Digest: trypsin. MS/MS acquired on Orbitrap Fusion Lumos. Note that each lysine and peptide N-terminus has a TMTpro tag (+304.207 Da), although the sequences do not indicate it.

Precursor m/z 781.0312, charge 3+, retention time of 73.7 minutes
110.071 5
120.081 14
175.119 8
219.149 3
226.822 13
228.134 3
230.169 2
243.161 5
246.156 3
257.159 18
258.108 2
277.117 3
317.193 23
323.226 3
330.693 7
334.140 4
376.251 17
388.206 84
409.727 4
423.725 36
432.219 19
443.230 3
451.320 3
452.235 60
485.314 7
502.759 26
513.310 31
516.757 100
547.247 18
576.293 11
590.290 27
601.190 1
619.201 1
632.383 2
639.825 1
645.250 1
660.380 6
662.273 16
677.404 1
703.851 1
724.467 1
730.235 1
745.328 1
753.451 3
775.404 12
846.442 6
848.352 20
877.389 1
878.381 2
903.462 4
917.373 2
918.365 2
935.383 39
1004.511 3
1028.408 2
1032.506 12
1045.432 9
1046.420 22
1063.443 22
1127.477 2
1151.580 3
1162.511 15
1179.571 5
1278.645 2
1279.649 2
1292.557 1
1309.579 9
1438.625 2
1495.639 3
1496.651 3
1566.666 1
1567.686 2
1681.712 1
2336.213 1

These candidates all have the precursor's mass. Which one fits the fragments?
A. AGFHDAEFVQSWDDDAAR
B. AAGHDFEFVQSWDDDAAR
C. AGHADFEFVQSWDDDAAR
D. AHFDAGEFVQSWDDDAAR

Answer: D, AHFDAGEFVQSWDDDAAR.

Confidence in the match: 0.99
Fragment ions: y1 175.12 | y2 246.16 | y3 317.19 | y4 432.22 | y5 547.25 | y6 662.27 | y7 848.35 | y8 935.38 | y9 1063.44 | y10 1162.51 | y11 1309.58 | y12 1438.63 | y13 1495.64 | y15 1681.71 | b1 376.25 | b2 513.31 | b2^2+ 257.16 | b3 660.38 | b3^2+ 330.69 | b4 775.40 | b4^2+ 388.21 | b5 846.44 | b5^2+ 423.73 | b6 903.46 | b6^2+ 452.24 | b7 1032.51 | b7^2+ 516.76 | b8 1179.57 | b8^2+ 590.29 | b9 1278.65 | b9^2+ 639.83 | b10^2+ 703.85 | y6-NH3 645.25 | y8-H2O 917.37 | y8-NH3 918.37 | y9-H2O 1045.43 | y9-NH3 1046.42 | y11-NH3 1292.56 | b6-H2O^2+ 443.23 | a2 485.31 | a3 632.38 | a7 1004.51 | a8 1151.58 | internal-VQ 228.13 | internal-AGE 258.11 | internal-EF 277.12 | internal-FDA 334.14 | Imm-H 110.07 | Imm-F 120.08 | b9 isotope 1279.65 | y13 isotope 1496.65